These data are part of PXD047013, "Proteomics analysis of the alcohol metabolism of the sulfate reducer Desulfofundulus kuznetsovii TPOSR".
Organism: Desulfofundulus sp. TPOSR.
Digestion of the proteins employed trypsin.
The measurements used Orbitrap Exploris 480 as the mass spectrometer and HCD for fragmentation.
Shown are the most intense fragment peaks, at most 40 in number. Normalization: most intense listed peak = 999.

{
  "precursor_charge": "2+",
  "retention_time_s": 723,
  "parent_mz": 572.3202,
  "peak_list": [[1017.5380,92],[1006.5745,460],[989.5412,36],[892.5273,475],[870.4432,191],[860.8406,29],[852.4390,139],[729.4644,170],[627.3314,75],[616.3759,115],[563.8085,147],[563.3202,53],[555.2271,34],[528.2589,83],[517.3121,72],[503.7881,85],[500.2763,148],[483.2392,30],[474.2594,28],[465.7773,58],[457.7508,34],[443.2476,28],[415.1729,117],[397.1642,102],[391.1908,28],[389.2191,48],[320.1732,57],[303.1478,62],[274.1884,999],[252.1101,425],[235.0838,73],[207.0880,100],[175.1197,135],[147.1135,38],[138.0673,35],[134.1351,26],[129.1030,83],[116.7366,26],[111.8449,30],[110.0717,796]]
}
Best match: HNYLVKDVR [50%]; else HNYIVKDVR [50%]
Neutral mass: 1142.626 Da
Fragment annotation (best match): 175.12 is y1 +R, 274.19 is y2 +V, 389.22 is y3 +D, 517.31 is y4 +K, 616.38 is y5 +V, 729.46 is y6 +L, 892.53 is y7 +Y, 1006.57 is y8 +N, 503.79 is y8²⁺, 252.11 is b2 +HN, 415.17 is b3 +Y, 528.26 is b4 +L, 627.33 is b5 +V, 870.44 is b7 +KD, 989.54 is y8-NH3, 235.08 is b2-NH3, 397.16 is b3-H2O, 852.44 is b7-H2O, 563.32 is prec-H2O²⁺, 563.81 is prec-NH3²⁺, 110.07 is Imm-H